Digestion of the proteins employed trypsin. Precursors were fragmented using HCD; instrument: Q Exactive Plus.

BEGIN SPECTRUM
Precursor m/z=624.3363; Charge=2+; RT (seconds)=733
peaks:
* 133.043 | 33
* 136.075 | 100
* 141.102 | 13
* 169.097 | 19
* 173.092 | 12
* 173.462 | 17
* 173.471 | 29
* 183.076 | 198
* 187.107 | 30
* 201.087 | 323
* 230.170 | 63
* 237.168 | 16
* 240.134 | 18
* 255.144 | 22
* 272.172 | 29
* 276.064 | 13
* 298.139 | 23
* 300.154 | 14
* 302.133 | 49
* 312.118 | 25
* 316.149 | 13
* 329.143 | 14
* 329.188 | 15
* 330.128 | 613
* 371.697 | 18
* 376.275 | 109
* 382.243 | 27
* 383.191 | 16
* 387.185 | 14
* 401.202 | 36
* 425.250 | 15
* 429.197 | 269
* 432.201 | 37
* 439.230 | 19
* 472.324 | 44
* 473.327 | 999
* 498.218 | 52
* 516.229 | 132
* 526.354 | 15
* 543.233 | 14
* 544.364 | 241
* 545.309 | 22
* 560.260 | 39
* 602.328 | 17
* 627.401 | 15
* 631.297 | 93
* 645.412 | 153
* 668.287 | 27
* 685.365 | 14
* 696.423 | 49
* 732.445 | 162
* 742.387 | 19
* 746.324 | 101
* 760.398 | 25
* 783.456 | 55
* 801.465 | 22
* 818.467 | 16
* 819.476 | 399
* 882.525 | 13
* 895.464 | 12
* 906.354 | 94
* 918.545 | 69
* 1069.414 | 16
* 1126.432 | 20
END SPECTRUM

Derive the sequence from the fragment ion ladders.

Precursor (2+) at m/z 624.3363: neutral mass 1246.658 Da.

y fragments, read from the C-terminus, starting with one water and one proton (19.018):
y1 376.275: +357.257 = K(+229.16)
y2 473.327: +97.052 = P
y3 544.364: +71.037 = A
y4 645.412: +101.048 = T
y5 732.445: +87.033 = S
y6 819.476: +87.031 = S
y7 918.545: +99.069 = V
From the final y ion to the whole peptide (MH+): 329.12 = an open gap

b series, N-terminal end first, starting from the mass of a proton (1.007):
b2 201.087: +200.080 = a gap, perhaps A + E
b3 330.128: +129.041 = E
b4 429.197: +99.069 = V
b5 516.229: +87.032 = S

So far the sequence reads [200.080 Da]EVSSTAPK[+229.1629], with masses in place of the unread parts.

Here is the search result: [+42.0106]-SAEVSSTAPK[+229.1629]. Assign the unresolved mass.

- [+42.0106]-SA: calculated 200.080, observed 200.080
The whole peptide comes to 1246.661 Da, against 1246.658 measured.

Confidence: 99%
Ion assignments: 376.28 y(1) +K[+229.1629], 473.33 y(2) +P, 544.36 y(3) +A, 645.41 y(4) +T, 732.45 y(5) +S, 819.48 y(6) +S, 918.55 y(7) +V, 201.09 b(2) +[+42.0106]-SA, 330.13 b(3) +E, 429.20 b(4) +V, 516.23 b(5) +S, 526.35 y(3)-18, 627.40 y(4)-18, 801.47 y(6)-18, 183.08 b(2)-18, 312.12 b(3)-18, 498.22 b(5)-18, 173.09 a(2), 302.13 a(3), 401.20 a(4), 141.10 internal AP-28, 169.10 internal AP, 187.11 internal VS, 298.14 internal EVS-18, 300.15 internal AEV, 316.15 internal EVS, 387.19 internal AEVS, 230.17 tag ion